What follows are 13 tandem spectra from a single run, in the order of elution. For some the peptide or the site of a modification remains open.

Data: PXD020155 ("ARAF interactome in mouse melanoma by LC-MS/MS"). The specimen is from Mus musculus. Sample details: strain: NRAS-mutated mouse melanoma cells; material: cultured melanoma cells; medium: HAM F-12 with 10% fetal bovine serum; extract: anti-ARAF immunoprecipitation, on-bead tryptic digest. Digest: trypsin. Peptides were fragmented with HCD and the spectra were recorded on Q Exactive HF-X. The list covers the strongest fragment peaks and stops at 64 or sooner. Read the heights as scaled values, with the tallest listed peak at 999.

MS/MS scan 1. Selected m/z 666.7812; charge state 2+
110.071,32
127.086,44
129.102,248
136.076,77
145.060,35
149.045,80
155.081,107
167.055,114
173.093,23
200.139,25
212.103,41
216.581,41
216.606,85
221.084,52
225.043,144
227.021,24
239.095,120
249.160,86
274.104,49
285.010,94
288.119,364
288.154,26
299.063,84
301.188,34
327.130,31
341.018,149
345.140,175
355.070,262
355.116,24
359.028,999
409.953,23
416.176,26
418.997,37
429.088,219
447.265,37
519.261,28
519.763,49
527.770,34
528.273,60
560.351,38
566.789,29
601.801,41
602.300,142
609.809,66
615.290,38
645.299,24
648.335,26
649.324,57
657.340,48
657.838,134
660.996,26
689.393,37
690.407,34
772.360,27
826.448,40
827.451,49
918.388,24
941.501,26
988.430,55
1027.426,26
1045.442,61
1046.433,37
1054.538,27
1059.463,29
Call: SGEAKEGEEAGPGD (more likely than not, 70%) or another sequence or form (less likely, 30%)
Assigned peaks: 145.06: b2, 274.10: b3, 288.12: y3, 327.13: b4-H2O, 345.14: b4, 416.18: y5, 988.43: b10, 1027.43: b11-H2O, 1045.44: b11, 1059.46: y11

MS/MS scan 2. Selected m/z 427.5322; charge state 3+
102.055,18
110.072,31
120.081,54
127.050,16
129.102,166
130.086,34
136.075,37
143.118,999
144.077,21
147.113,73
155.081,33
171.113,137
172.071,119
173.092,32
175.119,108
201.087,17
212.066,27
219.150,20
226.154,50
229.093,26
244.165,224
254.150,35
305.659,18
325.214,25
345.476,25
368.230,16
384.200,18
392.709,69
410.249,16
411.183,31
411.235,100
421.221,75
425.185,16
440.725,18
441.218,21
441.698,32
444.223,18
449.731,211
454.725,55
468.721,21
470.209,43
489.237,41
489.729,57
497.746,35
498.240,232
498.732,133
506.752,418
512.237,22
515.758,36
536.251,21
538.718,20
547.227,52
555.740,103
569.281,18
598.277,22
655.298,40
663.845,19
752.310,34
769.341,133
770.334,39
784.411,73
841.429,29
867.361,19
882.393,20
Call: GINGGPSRMS[Phospho]PK (highly likely, 90%) or GINGGPS[Phospho]RMSPK (less likely, 10%)
The site of the modification is ambiguous.
Organism: Mus musculus
Residues the ladder does not order: G1-I2, N3-G4, P6-S10
Assigned peaks, taking the likeliest candidate: 129.10: y1-H2O, 130.09: y1-NH3, 143.12: a2, 144.08: internal-NG-CO, 147.11: y1, 155.08: internal-GP, 171.11: b2, 172.07: internal-NG, 226.15: y2-H2O, 229.09: internal-NGG, 244.17: y2, 392.71: y7-H3PO4²⁺, 421.22: y8-H3PO4²⁺, 441.70: y7²⁺, 444.22: y4-H3PO4, 449.73: y9-H3PO4²⁺, 470.21: y8²⁺, 506.75: y10-H3PO4²⁺, 547.23: y10-NH3²⁺, 555.74: y10²⁺, 784.41: y7-H3PO4, 841.43: y8-H3PO4, 882.39: y7

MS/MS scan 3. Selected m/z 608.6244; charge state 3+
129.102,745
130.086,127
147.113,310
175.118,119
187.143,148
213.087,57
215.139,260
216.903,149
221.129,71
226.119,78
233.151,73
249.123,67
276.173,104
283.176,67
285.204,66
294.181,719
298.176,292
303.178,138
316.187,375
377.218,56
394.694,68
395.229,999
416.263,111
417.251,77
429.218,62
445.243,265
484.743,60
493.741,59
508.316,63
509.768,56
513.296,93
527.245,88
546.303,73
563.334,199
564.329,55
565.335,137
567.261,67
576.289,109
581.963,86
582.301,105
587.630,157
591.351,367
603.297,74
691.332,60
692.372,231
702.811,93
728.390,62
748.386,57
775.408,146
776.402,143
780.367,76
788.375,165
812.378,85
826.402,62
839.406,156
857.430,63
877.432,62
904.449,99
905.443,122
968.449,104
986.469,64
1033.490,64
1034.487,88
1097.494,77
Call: REFLTEEEPDEKGDK selected as M+2 (highly likely, 90%)
Organism: Mus musculus
Residues the ladder does not order: R1-L4, T5-E6, E11-D14
Assigned peaks: 129.10: y1-H2O, 130.09: y1-NH3, 147.11: y1, 394.69: y7²⁺, 546.30: b4, 576.29: y5, 691.33: y6, 776.40: b6, 788.38: y7, 905.44: b7, 1034.49: b8

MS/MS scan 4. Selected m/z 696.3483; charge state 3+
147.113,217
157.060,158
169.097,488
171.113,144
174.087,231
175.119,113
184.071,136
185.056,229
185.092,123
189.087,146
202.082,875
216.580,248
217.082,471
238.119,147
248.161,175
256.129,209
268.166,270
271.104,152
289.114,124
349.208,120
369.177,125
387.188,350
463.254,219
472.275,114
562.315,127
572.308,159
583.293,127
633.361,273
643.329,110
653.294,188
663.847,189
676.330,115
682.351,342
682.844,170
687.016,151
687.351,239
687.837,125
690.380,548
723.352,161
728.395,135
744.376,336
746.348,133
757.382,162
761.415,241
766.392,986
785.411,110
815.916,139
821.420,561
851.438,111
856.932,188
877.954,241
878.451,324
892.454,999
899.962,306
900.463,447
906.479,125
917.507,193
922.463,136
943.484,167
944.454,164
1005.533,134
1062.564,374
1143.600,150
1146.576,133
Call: NSSPAVPAPTPEGVQAVNTTK, carrying a sodium ion in place of a proton (+21.982 Da) at an undetermined site (highly likely, 90%)
Organism: Mus musculus
Assigned peaks: 147.11: y1, 169.10: internal-PA, 171.11: internal-AV, 174.09: a2, 184.07: b2-H2O, 185.06: b2-NH3, 185.09: internal-SP, 202.08: b2, 238.12: internal-SPA-H2O, 248.16: y2, 256.13: internal-SPA, 268.17: internal-PAV, 271.10: b3-H2O, 289.11: b3, 349.21: y3, 463.25: y4, 562.32: y5, 583.29: y11²⁺, 633.36: y6, 682.35: y13²⁺, 744.38: y7-NH3, 757.38: y15-H2O²⁺, 761.42: y7, 766.39: y15²⁺, 815.92: y16²⁺, 821.42: b9, 851.44: y17²⁺, 899.96: y18²⁺, 900.46: y9-NH3, 917.51: y9, 922.46: b10, 943.48: y19²⁺

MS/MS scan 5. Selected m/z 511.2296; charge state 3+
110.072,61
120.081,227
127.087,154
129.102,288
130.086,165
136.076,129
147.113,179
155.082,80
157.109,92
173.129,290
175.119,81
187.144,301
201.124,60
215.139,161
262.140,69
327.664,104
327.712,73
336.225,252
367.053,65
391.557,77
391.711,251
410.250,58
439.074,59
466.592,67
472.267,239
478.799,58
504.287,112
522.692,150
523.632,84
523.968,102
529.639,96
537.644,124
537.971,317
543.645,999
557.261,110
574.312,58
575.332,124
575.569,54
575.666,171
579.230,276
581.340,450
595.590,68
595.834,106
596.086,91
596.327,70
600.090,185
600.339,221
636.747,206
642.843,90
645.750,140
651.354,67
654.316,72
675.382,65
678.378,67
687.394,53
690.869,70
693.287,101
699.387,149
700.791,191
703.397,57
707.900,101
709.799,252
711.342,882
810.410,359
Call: LGFYGLHESDLDK, carrying a calcium ion in place of two protons (+37.947 Da) at an undetermined site (about even, 40%) or another sequence or form (about even, 60%)
Assigned peaks: 110.07: imm(H), 120.08: imm(F), 129.10: y1-H2O, 130.09: y1-NH3, 136.08: imm(Y), 147.11: y1, 262.14: y2, 579.23: b10²⁺, 651.35: b6, 693.29: b12²⁺, 700.79: y12-H2O²⁺, 709.80: y12²⁺

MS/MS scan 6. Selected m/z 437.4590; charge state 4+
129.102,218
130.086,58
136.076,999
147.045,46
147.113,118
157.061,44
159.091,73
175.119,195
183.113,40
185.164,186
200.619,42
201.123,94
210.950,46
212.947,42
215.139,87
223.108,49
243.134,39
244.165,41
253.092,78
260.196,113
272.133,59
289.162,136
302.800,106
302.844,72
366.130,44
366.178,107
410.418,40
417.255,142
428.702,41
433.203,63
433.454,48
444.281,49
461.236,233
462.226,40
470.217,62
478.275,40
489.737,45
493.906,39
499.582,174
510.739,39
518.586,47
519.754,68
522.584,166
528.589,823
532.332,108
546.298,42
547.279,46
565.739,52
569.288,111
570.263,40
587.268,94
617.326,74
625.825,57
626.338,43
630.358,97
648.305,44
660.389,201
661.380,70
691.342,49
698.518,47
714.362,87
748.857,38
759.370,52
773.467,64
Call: no confident match

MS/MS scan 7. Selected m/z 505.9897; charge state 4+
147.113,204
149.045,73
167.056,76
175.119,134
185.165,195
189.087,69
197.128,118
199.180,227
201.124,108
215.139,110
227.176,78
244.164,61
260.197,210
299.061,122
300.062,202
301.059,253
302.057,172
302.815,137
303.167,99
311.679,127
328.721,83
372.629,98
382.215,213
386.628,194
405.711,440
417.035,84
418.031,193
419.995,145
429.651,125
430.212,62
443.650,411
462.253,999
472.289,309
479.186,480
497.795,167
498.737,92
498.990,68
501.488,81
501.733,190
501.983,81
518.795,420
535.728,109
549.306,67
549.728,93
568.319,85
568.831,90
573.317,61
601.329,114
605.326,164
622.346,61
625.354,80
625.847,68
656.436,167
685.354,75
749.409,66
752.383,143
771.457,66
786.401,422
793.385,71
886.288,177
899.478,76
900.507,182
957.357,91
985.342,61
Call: SSEMGIENVILGMPHRGR with a calcium ion in place of two protons (+37.947 Da); the site is not settled (about even, 40%) or another sequence or form (about even, 60%)
Assigned peaks: 175.12: y1, 303.17: y5-NH3²⁺, 311.68: y5²⁺, 405.71: y7²⁺, 462.25: y8²⁺, 501.49: precursor-H2O⁴⁺, 501.73: precursor-NH3⁴⁺, 501.98: precursor-NH3⁴⁺+i, 518.80: y9²⁺, 568.32: y10²⁺, 605.33: y5-NH3, 622.35: y5, 625.35: y11²⁺, 793.39: y7-NH3, 886.29: b8, 985.34: b9

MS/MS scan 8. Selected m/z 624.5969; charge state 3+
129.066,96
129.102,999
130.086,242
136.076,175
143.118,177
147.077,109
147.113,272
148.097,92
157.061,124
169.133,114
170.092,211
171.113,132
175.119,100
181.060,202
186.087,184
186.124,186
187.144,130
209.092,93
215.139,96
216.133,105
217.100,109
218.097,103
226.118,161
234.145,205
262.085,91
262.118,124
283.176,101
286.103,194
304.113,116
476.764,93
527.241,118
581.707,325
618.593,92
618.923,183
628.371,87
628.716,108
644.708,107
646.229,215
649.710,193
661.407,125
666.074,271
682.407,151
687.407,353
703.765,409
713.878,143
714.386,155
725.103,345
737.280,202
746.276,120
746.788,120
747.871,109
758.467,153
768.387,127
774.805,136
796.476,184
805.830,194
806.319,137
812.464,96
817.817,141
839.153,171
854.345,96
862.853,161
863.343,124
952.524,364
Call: FNFQQTNEDELSFSK + a calcium ion in place of two protons (+37.947 Da) (site open) (about even, 40%) or another sequence or form (about even, 60%)
Assigned peaks: 129.10: y1-H2O, 130.09: y1-NH3, 147.11: y1, 216.13: y2-H2O, 234.15: y2, 262.12: b2, 618.59: precursor-H2O³⁺, 618.92: precursor-NH3³⁺, 805.83: y13²⁺, 854.35: y14-NH3²⁺, 862.85: y14²⁺, 863.34: y7

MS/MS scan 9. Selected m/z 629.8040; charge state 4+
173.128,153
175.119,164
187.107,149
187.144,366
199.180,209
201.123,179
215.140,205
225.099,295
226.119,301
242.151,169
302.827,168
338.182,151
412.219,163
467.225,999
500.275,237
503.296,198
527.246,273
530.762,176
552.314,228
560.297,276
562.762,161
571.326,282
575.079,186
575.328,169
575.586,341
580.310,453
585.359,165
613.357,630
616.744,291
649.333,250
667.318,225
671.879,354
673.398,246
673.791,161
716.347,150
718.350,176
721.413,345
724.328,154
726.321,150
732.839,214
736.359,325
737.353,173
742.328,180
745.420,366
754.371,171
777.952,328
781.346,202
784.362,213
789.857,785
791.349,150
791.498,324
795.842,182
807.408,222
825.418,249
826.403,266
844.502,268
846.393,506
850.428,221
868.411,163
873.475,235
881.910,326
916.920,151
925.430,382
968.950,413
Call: HSLEISSALNMFNIAPHGPDISK, carrying a calcium ion in place of two protons (+37.947 Da) at an undetermined site (highly likely, 90%)
Organism: Mus musculus
Assigned peaks: 225.10: b2, 338.18: b3, 467.23: b4, 552.31: a5, 580.31: b5, 649.33: b6-H2O, 667.32: y12²⁺, 724.33: y13-NH3²⁺, 732.84: y13²⁺, 736.36: b7-H2O, 754.37: b7, 781.35: y14-NH3²⁺, 789.86: y14²⁺, 791.35: y7, 807.41: b8-H2O, 825.42: b8, 846.39: y15²⁺, 881.91: y16²⁺, 916.92: y17-NH3²⁺, 925.43: y17²⁺, 968.95: y18²⁺

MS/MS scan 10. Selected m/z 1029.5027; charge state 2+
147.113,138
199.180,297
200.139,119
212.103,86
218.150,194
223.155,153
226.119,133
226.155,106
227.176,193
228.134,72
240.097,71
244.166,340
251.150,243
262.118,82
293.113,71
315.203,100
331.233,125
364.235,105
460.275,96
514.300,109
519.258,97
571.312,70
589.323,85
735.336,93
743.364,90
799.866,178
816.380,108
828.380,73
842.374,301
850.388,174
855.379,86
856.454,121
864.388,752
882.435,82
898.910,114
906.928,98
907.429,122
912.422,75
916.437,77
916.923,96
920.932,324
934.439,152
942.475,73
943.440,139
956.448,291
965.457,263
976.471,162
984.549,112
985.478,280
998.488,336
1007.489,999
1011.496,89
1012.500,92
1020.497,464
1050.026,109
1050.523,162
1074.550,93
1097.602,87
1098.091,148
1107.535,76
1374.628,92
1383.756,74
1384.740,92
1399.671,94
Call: LIAEGTVTLQEFEEEIAK + a calcium ion in place of two protons (+37.947 Da) (site open) (about even, 40%) or another sequence or form (about even, 60%)
Assigned peaks: 147.11: y1, 199.18: a2, 200.14: y2-H2O, 218.15: y2, 227.18: b2, 331.23: y3, 460.28: y4, 571.31: y5-H2O, 589.32: y5, 816.38: y14²⁺, 907.43: y16-H2O²⁺, 1020.50: precursor-H2O²⁺, 1374.63: y11

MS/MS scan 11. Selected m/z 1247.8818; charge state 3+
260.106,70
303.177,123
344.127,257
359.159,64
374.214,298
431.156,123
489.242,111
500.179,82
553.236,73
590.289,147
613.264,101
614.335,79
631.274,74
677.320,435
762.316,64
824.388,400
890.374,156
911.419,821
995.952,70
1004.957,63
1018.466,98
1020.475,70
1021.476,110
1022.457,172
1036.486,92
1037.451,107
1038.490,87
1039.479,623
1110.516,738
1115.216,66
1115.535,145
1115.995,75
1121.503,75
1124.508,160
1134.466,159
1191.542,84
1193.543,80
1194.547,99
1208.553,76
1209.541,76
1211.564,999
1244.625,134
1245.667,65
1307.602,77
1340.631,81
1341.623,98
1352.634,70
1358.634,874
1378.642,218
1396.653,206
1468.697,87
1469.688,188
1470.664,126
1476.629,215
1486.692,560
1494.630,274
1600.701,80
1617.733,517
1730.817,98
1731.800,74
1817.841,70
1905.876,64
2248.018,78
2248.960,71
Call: STST[Phospho]PNVHMVSTTAPMDSSLMQFTAQSFSTDAAGR (about even, 45%) or STS[Phospho]TPNVHMVSTTAPMDSSLMQFTAQSFSTDAAGR (less likely, 25%) or ST[Phospho]STPNVHMVSTTAPMDSSLMQFTAQSFSTDAAGR (less likely, 10%) or S[Phospho]TSTPNVHMVSTTAPMDSSLMQFTAQSFSTDAAGR (less likely, 10%)
The site of the modification is ambiguous.
Organism: Mus musculus
Assigned peaks, taking the likeliest candidate: 260.11: internal-MQ, 303.18: y3, 344.13: internal-PMD, 359.16: b4-H3PO4, 374.21: y4, 431.16: internal-PMDS, 489.24: y5, 590.29: y6, 631.27: internal-PMDSSL, 677.32: y7, 824.39: y8, 911.42: y9, 1021.48: y10-H2O, 1022.46: y10-NH3, 1036.49: b10-H3PO4, 1039.48: y10, 1110.52: y11, 1116.00: y21-NH3²⁺, 1124.51: y21²⁺, 1134.47: b10, 1193.54: y12-H2O, 1194.55: y12-NH3, 1211.56: y12, 1340.63: y13-H2O, 1341.62: y13-H2O+i, 1358.63: y13, 1396.65: b14-H3PO4, 1476.63: b14-H2O, 1486.69: y14, 1494.63: b14, 1600.70: y15-NH3, 1617.73: y15, 1730.82: y16, 1817.84: y17, 2248.02: y21

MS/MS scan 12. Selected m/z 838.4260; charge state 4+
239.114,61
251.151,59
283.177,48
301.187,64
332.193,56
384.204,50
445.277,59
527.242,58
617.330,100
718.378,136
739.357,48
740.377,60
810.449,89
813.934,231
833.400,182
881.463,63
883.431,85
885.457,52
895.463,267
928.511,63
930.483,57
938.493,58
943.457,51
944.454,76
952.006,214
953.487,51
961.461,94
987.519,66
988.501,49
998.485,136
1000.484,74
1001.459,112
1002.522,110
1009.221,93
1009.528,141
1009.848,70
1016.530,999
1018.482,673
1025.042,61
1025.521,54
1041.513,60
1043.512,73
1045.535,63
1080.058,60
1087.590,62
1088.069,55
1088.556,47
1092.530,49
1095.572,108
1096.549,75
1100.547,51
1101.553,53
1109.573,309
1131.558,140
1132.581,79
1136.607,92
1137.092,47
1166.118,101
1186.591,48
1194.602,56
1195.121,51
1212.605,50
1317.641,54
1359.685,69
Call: WGDIRLRVTETGLEYLEWIGQDTGDLNAK selected as M+2 (highly likely, 90%)
Organism: Mus musculus
Residues the ladder does not order: W1-E14, N27-K29
Assigned peaks: 332.19: y3, 445.28: y4, 617.33: y6, 718.38: y7, 813.93: b14²⁺, 833.40: y8, 895.46: b15²⁺, 930.48: b24³⁺, 943.46: y9-H2O, 944.45: y9-H2O+i, 952.01: b16²⁺, 961.46: y9, 1000.48: y10-H2O, 1001.46: y10-NH3, 1016.53: b17²⁺, 1018.48: y10, 1100.55: b18-H2O²⁺, 1109.57: b18²⁺, 1131.56: y11, 1166.12: b19²⁺, 1194.60: b20²⁺, 1317.64: y12

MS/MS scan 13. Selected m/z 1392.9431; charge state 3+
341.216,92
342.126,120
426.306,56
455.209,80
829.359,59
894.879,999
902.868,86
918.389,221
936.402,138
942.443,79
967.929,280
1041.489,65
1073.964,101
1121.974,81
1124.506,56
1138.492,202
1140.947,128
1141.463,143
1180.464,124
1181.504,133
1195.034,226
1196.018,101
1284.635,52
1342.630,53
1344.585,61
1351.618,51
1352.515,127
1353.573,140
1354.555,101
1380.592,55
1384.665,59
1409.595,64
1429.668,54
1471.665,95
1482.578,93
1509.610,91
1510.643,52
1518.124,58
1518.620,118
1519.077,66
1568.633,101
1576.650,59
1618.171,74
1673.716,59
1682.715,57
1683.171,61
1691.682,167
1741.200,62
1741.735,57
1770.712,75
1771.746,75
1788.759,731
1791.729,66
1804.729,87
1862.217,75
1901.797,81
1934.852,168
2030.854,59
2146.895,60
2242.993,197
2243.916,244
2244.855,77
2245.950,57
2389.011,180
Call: no peptide assigned